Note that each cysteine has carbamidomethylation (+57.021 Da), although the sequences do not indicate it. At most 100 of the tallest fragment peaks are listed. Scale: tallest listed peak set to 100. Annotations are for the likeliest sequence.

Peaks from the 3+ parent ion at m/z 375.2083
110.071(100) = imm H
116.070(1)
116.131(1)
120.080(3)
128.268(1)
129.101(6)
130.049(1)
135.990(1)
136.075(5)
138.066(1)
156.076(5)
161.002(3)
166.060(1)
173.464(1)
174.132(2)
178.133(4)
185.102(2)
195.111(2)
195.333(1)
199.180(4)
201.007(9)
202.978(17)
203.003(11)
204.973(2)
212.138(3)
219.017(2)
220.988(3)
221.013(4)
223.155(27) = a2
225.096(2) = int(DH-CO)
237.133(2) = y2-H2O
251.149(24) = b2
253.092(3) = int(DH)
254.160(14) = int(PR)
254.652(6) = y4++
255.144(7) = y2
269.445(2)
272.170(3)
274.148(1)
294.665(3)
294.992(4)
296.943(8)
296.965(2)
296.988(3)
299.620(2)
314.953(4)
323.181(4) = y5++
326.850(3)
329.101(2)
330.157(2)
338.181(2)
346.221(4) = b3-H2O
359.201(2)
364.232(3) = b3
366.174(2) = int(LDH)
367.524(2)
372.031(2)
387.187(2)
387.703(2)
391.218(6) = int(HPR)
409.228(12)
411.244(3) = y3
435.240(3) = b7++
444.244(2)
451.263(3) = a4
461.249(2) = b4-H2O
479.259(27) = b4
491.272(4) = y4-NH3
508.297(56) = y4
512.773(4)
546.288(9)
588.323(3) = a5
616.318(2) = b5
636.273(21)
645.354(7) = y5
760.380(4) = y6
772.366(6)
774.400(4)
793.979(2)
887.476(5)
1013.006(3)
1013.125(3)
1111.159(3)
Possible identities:
  HLLDHPRHV: 99%
Bonds covered: 6 of 8
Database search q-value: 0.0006
Measured neutral mass: 1122.603 Da

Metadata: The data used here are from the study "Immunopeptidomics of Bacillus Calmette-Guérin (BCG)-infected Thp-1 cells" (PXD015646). The peptides were measured without protease digestion. For these measurements the instrument was Orbitrap Fusion Lumos.